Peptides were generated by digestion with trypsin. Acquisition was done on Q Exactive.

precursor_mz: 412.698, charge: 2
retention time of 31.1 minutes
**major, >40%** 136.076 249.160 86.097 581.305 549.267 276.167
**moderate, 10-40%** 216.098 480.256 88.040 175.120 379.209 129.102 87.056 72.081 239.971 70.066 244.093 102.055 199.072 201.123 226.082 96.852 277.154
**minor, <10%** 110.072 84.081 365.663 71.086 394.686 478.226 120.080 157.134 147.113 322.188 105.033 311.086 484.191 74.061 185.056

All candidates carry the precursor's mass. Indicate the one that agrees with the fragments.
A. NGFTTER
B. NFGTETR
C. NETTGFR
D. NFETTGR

Option C.

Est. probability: 99%
Marked peaks:
74.061,immonium T
87.056,a1+
102.055,immonium E
120.080,immonium F
175.120,y1+
216.098,a2+
226.082,b2-H2O+
244.093,b2+
322.188,y2+
379.209,y3+
480.256,y4+
581.305,y5+